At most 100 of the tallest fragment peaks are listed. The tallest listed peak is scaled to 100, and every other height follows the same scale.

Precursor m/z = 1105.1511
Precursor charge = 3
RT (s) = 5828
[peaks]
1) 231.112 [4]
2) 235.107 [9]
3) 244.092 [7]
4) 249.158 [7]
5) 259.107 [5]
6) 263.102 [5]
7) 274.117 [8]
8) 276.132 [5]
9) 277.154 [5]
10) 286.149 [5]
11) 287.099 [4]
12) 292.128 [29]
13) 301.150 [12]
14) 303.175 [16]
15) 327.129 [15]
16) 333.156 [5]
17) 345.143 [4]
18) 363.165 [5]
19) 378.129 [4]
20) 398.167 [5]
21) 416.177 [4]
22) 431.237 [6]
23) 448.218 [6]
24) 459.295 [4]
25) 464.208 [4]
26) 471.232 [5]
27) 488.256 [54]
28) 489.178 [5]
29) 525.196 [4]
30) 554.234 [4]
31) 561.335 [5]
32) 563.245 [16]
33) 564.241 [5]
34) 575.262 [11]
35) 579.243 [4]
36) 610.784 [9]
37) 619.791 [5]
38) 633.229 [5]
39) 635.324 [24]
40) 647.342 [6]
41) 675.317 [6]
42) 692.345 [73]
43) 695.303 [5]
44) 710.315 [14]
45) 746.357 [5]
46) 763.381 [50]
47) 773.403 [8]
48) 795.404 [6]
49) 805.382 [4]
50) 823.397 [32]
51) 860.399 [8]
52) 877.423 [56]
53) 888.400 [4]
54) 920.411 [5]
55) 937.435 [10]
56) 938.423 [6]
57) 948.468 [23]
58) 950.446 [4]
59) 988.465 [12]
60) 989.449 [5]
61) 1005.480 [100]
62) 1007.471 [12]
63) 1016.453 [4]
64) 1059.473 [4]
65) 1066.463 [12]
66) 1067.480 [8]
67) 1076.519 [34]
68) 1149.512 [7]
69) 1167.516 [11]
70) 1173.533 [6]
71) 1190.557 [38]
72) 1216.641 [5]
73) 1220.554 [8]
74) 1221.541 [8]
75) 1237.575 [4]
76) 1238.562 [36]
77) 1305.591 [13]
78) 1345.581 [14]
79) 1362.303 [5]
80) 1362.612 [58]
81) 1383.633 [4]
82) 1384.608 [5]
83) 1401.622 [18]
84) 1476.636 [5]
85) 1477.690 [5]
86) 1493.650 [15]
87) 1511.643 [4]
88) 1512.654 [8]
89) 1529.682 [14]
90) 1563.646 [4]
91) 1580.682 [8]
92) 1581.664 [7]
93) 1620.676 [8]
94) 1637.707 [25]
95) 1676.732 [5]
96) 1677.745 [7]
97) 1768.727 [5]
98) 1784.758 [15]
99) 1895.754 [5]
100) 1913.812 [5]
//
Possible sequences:
1. KGN(deam)FDFINETAYQFGSMGDNAGANAGFGQQR [0.98]
Matched intensity: 83%
Protein match: Alginate export domain-containing protein (NITMOv2_4425, A0A0K2GIM6)
Organism: Nitrospira moscoviensis
Neutral mass: 3312.431 Da
Identified fragments: 303.175 y2, 431.237 y3, 488.256 y4, 635.324 y5, 692.345 y6, 763.381 y7, 877.423 y8, 948.468 y9, 1005.480 y10, 1076.519 y11, 1190.557 y12, 1305.591 y13, 1362.612 y14, 1493.650 y15, 1580.682 y16, 1637.707 y17, 1784.758 y18, 301.150 b3, 448.218 b4, 563.245 b5, 710.315 b6, 823.397 b7, 937.435 b8, 1167.516 b10, 1238.562 b11, 619.791 b11++, 1401.622 b12, 1529.682 b13, 1676.732 b14, 286.149 y2-NH3, 471.232 y4-NH3, 675.317 y6-NH3, 746.357 y7-NH3, 860.399 y8-NH3, 988.465 y10-NH3, 1173.533 y12-NH3, 1345.581 y14-NH3, 1476.636 y15-NH3, 1563.646 y16-NH3, 1620.676 y17-NH3, 805.382 b7-H2O, 920.411 b8-NH3, 1149.512 b10-H2O, 575.262 b10-H2O++, 1220.554 b11-H2O, 1221.541 b11-NH3, 610.784 b11-H2O++, 1383.633 b12-H2O, 1384.608 b12-NH3, 1512.654 b13-NH3, 795.404 a7, 235.107 internal-AY, 244.092 internal-NE, 263.102 internal-N(deam)F, 276.132 internal-QF, 287.099 internal-GDN, 292.128 internal-YQ, 333.156 internal-QFG, 363.165 internal-AYQ, 378.129 internal-N(deam)FD, 416.177 internal-NETA, 525.196 internal-N(deam)FDF, 1677.745 b14 M+1

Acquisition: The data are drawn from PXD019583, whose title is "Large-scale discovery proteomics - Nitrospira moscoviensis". Sample: Nitrospira moscoviensis. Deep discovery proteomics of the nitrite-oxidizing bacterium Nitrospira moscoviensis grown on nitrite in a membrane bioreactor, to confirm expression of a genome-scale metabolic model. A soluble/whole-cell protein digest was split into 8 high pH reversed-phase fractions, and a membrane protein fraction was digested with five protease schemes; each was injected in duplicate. The sample: run type: fraction series; strain: M-1; genome: NZ_CP011801.1; material: cells; medium: NOB mineral salts medium with nitrite; setting: membrane bioreactor, steady state; extract: soluble protein fraction, high pH reversed-phase fractionated; fraction: high pH fraction 6. Digestion of the proteins employed trypsin. Mass spectrometer used: Q Exactive.